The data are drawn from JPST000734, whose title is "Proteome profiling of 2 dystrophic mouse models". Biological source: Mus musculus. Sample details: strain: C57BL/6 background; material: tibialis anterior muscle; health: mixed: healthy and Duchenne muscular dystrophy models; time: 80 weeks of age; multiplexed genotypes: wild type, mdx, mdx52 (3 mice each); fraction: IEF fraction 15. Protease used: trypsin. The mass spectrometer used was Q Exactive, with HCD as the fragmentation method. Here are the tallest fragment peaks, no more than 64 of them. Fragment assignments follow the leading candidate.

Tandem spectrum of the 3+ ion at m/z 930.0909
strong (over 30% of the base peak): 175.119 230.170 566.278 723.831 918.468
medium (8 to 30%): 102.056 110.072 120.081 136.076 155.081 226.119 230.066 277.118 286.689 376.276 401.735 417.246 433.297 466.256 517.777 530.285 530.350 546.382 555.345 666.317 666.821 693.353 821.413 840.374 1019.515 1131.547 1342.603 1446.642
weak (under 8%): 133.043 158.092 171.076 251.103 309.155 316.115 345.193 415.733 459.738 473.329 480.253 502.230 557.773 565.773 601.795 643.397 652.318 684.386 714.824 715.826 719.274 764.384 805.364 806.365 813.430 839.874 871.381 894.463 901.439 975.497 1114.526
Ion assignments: y1 +R at 175.119, y3 +LE at 417.246, y5 +FE at 693.353, y7 +GA at 821.413, y8 +P at 918.468, y8^2+ at 459.738, y9 +T at 1019.515, y11 +YC(cam) at 1342.603, b3^2+ +(tmt)-SVR at 286.689, b5^2+ +EE at 415.733, b6^2+ +E at 480.253, b8 +GD at 1131.547, b8^2+ at 566.278, b9^2+ +A at 601.795, b10^2+ +E at 666.317, b11 +D at 1446.642, b11^2+ at 723.831, b12^2+ +Y at 805.364, y1-NH3 at 158.092, y8-NH3 at 901.439, b3-NH3 at 555.345, b4-NH3 at 684.386, b5-NH3 at 813.430, b8-NH3 at 1114.526, b11-H2O^2+ at 714.824, PG internal at 155.081, PGA internal at 226.119, FE internal at 277.118, EEG internal at 316.115, PGAFE internal at 502.230, E immonium at 102.056, F immonium at 120.081, C(cam) immonium at 133.043, Y immonium at 136.076, whole tag at 230.170, b10^2+ 13C at 666.821
Possible sequences:
1. (tmt)-SVREEEGDAEDYC(cam)TPGAFELER, probability 99%
Elemental formula: C114[13C]4H179N30[15N]O45S
Precursor mass error: +0.4 ppm
Explained intensity: 74%
Protein: Dual specificity phosphatase 29 (Dusp29, Q8BK84)
Termini: one end was not made by the enzyme
Stretches of unproven order: S1-R3, G7-D8, G16-A17, F18-E19, L20-E21